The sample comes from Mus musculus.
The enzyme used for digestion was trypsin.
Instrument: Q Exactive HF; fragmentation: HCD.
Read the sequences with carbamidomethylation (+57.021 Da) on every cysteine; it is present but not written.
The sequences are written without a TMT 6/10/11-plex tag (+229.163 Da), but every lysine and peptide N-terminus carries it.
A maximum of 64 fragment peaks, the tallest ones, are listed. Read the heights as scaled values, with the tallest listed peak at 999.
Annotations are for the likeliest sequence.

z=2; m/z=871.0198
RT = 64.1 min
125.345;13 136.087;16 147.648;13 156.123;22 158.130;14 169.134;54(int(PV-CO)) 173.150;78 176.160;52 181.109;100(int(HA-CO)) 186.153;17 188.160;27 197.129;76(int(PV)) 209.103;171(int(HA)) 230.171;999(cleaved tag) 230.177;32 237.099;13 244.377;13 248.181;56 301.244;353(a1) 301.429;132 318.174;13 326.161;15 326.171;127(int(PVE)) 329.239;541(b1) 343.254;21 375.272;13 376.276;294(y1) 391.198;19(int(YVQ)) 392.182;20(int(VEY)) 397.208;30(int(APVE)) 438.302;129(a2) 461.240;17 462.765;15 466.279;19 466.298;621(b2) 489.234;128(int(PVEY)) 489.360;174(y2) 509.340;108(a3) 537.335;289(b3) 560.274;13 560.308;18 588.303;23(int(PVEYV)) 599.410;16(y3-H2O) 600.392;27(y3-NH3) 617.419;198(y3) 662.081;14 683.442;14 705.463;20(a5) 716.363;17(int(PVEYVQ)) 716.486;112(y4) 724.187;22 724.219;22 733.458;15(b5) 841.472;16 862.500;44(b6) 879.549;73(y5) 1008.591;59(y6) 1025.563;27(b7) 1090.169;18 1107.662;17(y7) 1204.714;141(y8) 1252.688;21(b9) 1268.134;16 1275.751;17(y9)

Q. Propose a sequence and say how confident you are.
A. VHAPVEYVQIK
Confidence: 0.90

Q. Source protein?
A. Putative gag-pol protein (gag-pol, A0A346I7J8), residues 218 to 228 (shared; other genes: 1).

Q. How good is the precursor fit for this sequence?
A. The calculated m/z is 871.0243, so the error is -5.1 ppm.

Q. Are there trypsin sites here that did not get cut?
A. Missed cleavages: none.